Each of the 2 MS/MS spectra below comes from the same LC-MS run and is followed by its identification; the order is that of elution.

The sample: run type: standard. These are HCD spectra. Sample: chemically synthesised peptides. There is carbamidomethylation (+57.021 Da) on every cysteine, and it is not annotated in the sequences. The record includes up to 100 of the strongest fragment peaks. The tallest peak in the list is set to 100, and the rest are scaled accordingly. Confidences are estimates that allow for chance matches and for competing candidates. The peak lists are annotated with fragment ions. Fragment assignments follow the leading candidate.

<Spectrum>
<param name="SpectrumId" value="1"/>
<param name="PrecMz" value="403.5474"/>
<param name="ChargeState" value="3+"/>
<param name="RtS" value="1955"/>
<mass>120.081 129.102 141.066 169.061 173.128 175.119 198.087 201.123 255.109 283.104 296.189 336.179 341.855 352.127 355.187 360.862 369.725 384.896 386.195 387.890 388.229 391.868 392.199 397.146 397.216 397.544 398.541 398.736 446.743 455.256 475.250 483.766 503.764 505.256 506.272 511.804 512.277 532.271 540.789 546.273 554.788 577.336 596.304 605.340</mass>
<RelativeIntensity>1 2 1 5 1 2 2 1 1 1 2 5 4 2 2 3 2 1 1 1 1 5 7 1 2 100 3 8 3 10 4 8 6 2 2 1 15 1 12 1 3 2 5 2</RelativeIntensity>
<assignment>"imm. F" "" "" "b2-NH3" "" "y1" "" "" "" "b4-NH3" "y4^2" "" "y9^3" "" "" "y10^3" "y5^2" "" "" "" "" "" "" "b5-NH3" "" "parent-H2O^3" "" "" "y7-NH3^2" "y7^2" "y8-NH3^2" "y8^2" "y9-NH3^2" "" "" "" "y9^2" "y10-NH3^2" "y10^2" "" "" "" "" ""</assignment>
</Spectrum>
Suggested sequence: QGGGNGFLRFR [0.99]

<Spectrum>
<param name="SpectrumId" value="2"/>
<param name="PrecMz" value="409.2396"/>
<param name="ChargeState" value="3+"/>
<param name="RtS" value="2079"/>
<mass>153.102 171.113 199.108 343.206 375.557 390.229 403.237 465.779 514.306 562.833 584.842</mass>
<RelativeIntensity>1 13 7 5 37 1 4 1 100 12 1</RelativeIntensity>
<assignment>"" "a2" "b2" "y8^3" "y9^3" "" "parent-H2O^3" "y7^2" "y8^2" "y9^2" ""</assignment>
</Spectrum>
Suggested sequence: TPPERLFLPR [0.90]